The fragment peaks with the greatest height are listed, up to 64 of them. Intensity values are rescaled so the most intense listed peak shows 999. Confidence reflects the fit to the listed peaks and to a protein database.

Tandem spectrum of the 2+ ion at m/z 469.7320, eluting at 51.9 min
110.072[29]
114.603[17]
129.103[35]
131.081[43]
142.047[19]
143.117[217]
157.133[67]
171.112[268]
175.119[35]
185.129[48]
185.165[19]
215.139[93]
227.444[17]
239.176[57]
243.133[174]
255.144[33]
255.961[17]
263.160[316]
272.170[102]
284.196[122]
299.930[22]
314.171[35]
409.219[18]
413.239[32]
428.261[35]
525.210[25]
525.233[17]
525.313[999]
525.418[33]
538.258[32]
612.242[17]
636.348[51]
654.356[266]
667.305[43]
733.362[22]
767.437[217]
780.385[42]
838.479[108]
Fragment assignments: 175.119 -> y1; 409.219 -> y3; 538.258 -> y4; 667.305 -> y5; 780.385 -> y6; 131.081 -> a2
Putative IDs: {"SALEEFSR": "90%"}
Mass error: -1.1 ppm
Share of listed intensity explained: 6%
Probably co-isolated: VAIEPGVPR (2+), giving 171.112 -> b2; 272.170 -> y2; 284.196 -> b3; 413.239 -> b4; 428.261 -> y4; 525.313 -> y5; 654.356 -> y6; 767.437 -> y7; 838.479 -> y8

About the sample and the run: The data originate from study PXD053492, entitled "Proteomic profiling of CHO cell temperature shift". Species: Cricetulus griseus. The study asks how lowering culture temperature changes the proteome of a monoclonal antibody-producing CHO-K1 cell line. Shake-flask cultures were grown at 37 °C, and after 48 h some flasks were shifted to 31 °C while the others stayed at 37 °C. Cells were sampled for label-free LC-MS/MS proteomics. Recorded for this sample: strain: CHO-K1 (monoclonal antibody producing); material: cells; medium: SFM-II; treatment: temperature shift to 31 °C. Peptides were produced with trypsin as the protease. MS instrument: Orbitrap Eclipse | fragmentation: HCD.